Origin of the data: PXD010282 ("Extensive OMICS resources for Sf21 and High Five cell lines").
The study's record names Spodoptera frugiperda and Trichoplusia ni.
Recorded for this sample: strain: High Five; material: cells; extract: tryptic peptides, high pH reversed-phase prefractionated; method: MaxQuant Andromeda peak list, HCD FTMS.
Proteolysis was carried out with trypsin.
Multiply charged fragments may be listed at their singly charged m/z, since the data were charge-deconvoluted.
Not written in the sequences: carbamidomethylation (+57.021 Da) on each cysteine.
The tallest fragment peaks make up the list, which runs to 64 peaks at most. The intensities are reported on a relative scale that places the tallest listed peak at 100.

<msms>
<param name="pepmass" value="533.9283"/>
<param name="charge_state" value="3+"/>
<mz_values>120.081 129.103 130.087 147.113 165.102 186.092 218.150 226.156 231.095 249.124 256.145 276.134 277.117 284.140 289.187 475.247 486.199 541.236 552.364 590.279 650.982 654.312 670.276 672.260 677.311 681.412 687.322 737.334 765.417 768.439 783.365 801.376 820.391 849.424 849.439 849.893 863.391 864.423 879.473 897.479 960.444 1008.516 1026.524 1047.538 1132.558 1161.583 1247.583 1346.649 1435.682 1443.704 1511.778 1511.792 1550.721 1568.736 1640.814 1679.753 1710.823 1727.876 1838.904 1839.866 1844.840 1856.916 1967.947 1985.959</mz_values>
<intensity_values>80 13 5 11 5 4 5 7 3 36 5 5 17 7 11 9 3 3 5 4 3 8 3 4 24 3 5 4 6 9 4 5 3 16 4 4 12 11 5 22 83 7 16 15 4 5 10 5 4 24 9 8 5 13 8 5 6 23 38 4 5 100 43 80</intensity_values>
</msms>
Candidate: FQYNPTPHWGPGAK [0.90]
Modifications: none
Formula: C76H102N20O19
Calculated monoisotopic mass: 1598.7630 Da
Bonds covered: 6 of 13
Fragment ions:
Imm-F 120.081
y1-H2O 129.103
y1-NH3 130.087
y1 147.113
y2 218.150
b2 276.134
y8 849.439
y10 1047.538
y11 1161.583